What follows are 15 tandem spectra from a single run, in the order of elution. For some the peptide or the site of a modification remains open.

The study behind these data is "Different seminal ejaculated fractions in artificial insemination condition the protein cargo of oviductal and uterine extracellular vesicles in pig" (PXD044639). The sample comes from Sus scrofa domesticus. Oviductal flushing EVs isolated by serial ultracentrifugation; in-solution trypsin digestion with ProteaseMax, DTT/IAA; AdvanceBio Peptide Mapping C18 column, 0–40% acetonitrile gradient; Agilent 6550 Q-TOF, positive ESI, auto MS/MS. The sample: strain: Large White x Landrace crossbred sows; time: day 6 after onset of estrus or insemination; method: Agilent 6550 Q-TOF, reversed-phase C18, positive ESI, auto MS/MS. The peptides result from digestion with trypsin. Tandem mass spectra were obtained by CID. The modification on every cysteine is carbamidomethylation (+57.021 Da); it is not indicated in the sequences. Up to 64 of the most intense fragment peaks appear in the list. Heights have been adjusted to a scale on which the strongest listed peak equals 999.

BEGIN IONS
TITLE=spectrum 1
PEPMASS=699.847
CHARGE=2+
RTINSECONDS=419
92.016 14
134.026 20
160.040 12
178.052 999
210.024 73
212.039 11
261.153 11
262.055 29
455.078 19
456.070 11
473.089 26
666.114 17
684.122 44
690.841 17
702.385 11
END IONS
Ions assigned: 690.841 [precursor-H2O++], 261.153 [y2]
Peptide: KMNEPASGPEPNK (confidence 0.60); else anything else (confidence 0.40)

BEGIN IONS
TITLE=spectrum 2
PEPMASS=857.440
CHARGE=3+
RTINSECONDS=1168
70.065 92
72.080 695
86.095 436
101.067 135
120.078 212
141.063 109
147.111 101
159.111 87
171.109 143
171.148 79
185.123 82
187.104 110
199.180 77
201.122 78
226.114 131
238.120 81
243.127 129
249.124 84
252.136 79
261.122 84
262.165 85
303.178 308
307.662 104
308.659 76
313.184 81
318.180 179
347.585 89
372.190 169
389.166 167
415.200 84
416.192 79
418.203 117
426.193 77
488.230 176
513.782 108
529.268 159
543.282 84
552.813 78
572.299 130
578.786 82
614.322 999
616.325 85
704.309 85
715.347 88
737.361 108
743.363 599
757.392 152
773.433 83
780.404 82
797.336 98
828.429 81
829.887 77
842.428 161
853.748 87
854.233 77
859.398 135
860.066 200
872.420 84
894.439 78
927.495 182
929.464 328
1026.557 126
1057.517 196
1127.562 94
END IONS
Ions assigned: 614.322 [y5], 72.080 [imm. V], 743.363 [y6], 86.095 [imm. L/I], 929.464 [y8], 303.178 [y2], 120.078 [imm. F], 1057.517 [y9], 318.180 [b3], 372.190 [y6++], 389.166 [internal SSVD], 842.428 [y7], 529.268 [y9++], 418.203 [y3], 307.662 [y5++], 70.065 [imm. P]
Peptide: AVFPQNGLVVSSVDVQSVEPVDQR via the M+1 peak (confidence 0.90)
Modified residues: none

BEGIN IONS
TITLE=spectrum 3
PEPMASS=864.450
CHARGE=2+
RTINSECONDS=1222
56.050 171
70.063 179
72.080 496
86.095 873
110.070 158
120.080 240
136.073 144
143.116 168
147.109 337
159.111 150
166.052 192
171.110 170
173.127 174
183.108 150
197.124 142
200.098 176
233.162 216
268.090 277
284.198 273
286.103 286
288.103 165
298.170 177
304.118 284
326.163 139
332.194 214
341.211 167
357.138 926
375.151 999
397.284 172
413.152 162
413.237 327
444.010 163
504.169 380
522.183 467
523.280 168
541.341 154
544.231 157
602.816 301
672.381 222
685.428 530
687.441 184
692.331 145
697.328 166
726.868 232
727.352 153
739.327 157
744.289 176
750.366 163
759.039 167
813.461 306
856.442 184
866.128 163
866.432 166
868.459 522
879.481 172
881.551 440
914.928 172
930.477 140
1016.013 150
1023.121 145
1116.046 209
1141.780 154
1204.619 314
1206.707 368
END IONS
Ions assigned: 375.151 [b4], 357.138 [b4-H2O], 86.095 [imm. L/I], 685.428 [y6], 72.080 [imm. V], 522.183 [b5], 881.551 [y8], 504.169 [b5-H2O], 1206.707 [y11], 286.103 [b3-H2O], 304.118 [b3], 70.063 [imm. P]
Peptide: (+42.01)-SSSAM(+15.99)PDIPVPLTNLK (confidence 0.90)
Modified residues: acetylation on the N-terminus and oxidation on M5
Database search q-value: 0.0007

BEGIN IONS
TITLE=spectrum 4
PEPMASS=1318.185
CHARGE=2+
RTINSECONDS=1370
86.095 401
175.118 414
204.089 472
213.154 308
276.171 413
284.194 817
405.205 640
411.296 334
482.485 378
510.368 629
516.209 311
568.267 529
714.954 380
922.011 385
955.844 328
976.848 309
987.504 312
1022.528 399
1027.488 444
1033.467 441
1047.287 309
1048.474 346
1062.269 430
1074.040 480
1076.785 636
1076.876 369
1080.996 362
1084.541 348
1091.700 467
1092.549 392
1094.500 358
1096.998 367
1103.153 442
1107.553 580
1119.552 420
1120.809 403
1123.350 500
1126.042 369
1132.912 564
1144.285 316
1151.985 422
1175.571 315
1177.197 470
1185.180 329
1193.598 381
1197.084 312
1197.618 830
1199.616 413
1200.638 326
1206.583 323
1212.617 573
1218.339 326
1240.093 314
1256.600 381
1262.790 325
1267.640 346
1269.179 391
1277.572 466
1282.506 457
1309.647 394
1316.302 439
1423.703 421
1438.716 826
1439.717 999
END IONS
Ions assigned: 1439.717 [y12 iso1], 1197.618 [b11], 1438.716 [y12], 284.194 [b3], 405.205 [y3], 510.368 [b5], 1212.617 [y10], 568.267 [y4], 1027.488 [y8-NH3], 1423.703 [b13], 175.118 [y1], 276.171 [y2], 86.095 [imm. L/I], 1309.647 [precursor-NH3++], 1084.541 [b10], 213.154 [b2]
Peptide: LVALLDCGQNLPEPAYLSLYETR (confidence 0.90)
Modified residues: only the fixed ones
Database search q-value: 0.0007

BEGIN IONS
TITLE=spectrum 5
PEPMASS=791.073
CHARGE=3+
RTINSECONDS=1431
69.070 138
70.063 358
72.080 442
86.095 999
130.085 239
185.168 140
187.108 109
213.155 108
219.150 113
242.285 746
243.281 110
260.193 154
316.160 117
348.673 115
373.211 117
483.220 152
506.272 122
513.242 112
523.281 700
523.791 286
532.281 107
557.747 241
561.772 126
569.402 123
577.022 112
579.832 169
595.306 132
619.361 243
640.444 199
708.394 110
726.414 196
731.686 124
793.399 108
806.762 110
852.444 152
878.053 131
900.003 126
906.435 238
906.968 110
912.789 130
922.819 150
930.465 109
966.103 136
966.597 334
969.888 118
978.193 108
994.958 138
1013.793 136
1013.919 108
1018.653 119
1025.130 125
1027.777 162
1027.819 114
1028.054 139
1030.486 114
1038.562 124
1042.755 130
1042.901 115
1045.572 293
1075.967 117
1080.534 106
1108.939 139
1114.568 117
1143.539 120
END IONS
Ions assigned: 86.095 [imm. L/I], 523.281 [y10++], 72.080 [imm. V], 70.063 [imm. P], 1045.572 [y10], 557.747 [b9++], 130.085 [y1-NH3], 579.832 [y11++], 260.193 [y2], 185.168 [a2], 316.160 [internal PAF], 213.155 [b2]
Peptide: VLNECVHFDVLPAFNALGDLK (confidence 0.60); else anything else (confidence 0.40)

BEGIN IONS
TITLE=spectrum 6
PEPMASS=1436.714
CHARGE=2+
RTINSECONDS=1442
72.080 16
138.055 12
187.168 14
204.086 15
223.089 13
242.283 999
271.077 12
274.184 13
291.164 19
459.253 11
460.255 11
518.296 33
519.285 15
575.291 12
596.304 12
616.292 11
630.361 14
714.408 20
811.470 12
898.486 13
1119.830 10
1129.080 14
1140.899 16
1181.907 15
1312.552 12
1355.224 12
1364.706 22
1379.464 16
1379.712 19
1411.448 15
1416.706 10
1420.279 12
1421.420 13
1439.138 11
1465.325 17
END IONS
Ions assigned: 518.296 [y5], 714.408 [y7], 72.080 [imm. V], 1129.080 [y22++], 898.486 [y9], 811.470 [y8], 616.292 [b5]
Peptide: EPLFEPVTSLDSFGNLEVSPPVTVNGK (confidence 0.60); else anything else (confidence 0.40)

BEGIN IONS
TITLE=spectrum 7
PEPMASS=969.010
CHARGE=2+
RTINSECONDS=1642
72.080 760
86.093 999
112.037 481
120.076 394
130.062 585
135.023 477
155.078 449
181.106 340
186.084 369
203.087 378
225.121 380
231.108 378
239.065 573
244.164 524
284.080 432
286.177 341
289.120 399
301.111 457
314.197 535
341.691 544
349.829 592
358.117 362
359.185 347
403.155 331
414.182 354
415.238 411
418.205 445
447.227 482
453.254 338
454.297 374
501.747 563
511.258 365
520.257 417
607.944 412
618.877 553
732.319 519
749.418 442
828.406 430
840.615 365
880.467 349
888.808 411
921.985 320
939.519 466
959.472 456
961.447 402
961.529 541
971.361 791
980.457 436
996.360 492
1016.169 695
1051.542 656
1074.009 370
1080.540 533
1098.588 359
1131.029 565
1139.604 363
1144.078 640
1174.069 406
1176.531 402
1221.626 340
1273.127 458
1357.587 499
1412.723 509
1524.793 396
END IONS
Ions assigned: 86.093 [imm. L/I], 72.080 [imm. V], 244.164 [y2], 301.111 [b3], 284.080 [b3-NH3], 961.447 [b9], 454.297 [y4], 186.084 [b2], 1139.604 [y9], 1221.626 [y10-NH3]
Peptide: GQDLLGDVYFFDIPLPK (confidence 0.90)
Modified residues: none
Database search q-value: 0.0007

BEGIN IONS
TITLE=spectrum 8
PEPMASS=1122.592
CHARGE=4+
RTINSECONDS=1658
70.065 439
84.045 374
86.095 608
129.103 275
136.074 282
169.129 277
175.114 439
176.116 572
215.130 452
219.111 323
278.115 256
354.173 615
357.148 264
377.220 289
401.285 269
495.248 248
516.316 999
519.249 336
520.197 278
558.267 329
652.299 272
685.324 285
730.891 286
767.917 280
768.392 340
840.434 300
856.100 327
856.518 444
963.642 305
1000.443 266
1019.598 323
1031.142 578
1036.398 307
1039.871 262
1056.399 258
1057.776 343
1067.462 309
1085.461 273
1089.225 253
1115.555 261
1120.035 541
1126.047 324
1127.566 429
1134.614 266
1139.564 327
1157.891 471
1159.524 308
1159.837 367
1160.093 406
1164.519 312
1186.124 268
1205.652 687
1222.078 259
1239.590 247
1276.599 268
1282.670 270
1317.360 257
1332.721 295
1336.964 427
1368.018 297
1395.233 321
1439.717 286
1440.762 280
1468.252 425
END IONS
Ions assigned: 516.316 [y4], 1205.652 [y10], 86.095 [imm. L/I], 856.518 [y7], 70.065 [imm. P], 1468.252 [b27++], 84.045 [imm. E-H2O], 1019.598 [y8], 1395.233 [b26-H2O++], 136.074 [imm. Y], 767.917 [y13-H2O++], 1282.670 [b23++], 401.285 [y3], 1134.614 [y9], 1115.555 [b20-NH3++]
Peptide: ELPEHLKPFETLLSQNQGGQAFVVGSQISFADYNLLDLLR (confidence 0.60); else anything else (confidence 0.40)

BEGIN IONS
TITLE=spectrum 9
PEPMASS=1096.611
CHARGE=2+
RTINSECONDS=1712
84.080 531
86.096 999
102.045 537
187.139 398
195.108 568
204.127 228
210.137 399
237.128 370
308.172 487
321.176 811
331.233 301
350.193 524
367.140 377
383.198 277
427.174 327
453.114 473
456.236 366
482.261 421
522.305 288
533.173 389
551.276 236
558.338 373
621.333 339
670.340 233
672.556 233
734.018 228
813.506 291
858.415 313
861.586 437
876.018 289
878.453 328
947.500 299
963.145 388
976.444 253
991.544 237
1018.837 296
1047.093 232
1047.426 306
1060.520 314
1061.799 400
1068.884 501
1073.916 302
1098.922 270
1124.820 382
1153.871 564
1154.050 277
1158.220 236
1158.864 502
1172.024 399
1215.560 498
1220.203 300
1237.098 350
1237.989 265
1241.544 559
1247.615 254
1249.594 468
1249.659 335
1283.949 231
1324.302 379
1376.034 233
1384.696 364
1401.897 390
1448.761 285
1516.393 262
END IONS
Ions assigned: 86.096 [imm. L/I], 84.080 [imm. K-NH3], 308.172 [b3], 621.333 [b6], 1249.659 [b12], 331.233 [y3], 1047.093 [y20++]
Peptide: VHAELADVLTEAVVDSVLAIK (confidence 0.90)
Modified residues: none
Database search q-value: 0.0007

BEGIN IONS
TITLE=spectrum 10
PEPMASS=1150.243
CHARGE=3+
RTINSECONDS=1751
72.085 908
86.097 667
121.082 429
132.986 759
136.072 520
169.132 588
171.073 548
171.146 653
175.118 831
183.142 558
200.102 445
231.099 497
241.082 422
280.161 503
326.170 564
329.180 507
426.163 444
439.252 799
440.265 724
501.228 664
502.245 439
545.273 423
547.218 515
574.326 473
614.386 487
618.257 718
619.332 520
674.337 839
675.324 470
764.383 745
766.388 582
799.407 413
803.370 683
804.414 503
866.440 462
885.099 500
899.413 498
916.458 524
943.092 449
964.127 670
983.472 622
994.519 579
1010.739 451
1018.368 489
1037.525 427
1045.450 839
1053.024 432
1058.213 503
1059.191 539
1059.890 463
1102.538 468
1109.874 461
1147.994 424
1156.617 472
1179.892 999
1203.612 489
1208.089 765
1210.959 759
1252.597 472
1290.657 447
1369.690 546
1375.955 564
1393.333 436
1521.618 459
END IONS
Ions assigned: 1045.450 [b11], 175.118 [y1], 439.252 [internal PLLD], 764.383 [y12++], 618.257 [b7], 803.370 [y6], 86.097 [imm. L/I], 983.472 [y15++], 916.458 [y7], 547.218 [b6], 329.180 [internal VTQ], 899.413 [y7-NH3], 1102.538 [y8], 545.273 [y4]
Peptide: DMVGSGALDAQPLLDYFQPVTQWLEEQNQR (confidence 0.90)
Modified residues: none
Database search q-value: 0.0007

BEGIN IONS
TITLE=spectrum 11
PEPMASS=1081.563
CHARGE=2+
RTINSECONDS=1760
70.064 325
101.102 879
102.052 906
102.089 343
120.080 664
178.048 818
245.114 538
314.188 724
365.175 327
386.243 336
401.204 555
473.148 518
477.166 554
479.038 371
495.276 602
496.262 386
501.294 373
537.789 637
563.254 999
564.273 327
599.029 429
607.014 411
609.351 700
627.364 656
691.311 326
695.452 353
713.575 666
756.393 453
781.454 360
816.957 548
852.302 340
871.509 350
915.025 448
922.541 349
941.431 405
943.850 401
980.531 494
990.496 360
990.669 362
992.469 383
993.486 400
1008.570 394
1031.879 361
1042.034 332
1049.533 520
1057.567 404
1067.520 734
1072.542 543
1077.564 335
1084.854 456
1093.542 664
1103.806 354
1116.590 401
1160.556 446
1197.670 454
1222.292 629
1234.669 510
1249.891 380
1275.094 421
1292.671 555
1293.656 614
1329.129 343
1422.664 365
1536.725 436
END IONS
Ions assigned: 609.351 [b6-H2O], 1093.542 [y10], 627.364 [b6], 1293.656 [y12]
Peptide: LSLEALLESITTTVQDTEAK (confidence 0.60); else anything else (confidence 0.40)

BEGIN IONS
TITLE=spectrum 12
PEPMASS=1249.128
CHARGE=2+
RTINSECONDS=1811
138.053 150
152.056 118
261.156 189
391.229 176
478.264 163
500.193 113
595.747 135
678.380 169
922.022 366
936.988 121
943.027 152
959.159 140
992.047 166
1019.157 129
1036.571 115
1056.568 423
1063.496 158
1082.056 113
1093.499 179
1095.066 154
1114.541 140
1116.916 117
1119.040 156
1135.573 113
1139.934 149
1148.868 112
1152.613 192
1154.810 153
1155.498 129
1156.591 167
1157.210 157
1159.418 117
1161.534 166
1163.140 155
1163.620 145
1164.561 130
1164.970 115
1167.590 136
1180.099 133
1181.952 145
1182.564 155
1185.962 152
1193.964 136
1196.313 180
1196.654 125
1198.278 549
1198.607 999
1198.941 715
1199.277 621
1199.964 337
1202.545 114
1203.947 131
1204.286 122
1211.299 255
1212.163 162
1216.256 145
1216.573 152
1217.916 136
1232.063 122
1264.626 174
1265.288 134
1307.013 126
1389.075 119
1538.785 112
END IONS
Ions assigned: 261.156 [b2], 391.229 [y3], 678.380 [y6], 478.264 [y4], 1119.040 [y19++], 1202.545 [b10], 1538.785 [y13]
Peptide: LFINEENVNEFLEEVLSSPFK (confidence 0.90)
Modified residues: none
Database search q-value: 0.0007

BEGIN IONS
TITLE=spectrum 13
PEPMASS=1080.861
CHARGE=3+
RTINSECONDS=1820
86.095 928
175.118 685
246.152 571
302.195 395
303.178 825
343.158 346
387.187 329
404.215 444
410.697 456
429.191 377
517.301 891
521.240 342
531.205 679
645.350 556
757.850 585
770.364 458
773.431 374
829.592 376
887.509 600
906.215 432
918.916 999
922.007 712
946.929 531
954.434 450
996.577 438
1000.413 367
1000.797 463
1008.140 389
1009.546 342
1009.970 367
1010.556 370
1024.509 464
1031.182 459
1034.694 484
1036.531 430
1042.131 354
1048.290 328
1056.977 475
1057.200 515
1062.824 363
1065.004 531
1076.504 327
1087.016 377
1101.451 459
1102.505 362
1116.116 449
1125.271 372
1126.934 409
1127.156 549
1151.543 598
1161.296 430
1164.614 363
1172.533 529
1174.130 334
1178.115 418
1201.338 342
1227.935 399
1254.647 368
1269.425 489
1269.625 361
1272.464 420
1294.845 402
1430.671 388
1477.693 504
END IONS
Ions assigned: 86.095 [imm. L/I], 517.301 [y5], 303.178 [y3], 175.118 [y1], 246.152 [y2], 773.431 [y7], 1164.614 [y10]
Peptide: EGLLEFVDITATSDTNEIQDYLQQLTGAR (confidence 0.60); else PWPFWM(+15.99)RSSCVPSSSLSTTSPRLCIQR via the M+1 peak (confidence 0.10); else anything else (confidence 0.30)
More than one sequence is compatible with the scan.

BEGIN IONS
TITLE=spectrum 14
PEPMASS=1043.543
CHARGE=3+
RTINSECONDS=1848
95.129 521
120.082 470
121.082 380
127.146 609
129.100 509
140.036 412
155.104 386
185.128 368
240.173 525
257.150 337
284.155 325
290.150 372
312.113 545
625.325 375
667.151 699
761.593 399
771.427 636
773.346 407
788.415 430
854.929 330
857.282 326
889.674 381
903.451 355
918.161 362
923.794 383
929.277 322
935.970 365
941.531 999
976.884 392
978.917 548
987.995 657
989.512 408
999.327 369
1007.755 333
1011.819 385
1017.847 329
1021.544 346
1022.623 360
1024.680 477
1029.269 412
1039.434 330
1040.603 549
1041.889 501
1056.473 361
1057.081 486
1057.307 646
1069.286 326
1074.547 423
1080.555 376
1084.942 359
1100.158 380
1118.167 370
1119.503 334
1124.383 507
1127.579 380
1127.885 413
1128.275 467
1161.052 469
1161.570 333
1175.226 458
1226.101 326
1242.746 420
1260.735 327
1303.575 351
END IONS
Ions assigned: 941.531 [y9], 771.427 [y7], 1040.603 [y10], 120.082 [imm. F], 1080.555 [y21-H2O++], 290.150 [b3]
Peptide: AFALVSQAYTSIVADDFAAFVGLPVEEAVK (confidence 0.60); else anything else (confidence 0.40)

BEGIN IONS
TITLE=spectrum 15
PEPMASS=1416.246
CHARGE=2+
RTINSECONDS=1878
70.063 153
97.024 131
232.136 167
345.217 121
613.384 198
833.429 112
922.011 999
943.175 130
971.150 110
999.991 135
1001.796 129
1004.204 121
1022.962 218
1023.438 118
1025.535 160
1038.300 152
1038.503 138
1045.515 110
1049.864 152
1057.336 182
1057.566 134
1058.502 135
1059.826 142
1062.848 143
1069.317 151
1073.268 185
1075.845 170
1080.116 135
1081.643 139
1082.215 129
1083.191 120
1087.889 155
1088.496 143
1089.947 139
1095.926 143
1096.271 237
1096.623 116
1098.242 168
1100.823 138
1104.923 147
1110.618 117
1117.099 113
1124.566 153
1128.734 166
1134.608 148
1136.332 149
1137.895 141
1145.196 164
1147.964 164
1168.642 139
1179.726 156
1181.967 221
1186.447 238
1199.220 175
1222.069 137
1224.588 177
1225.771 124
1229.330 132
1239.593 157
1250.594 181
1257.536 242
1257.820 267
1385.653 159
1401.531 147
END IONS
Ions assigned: 70.063 [imm. P], 1080.116 [y20-NH3++], 1110.618 [b11]
Peptide: ALEGGEVVLIENLEESIDPVLGPLLGR (confidence 0.60); else anything else (confidence 0.40)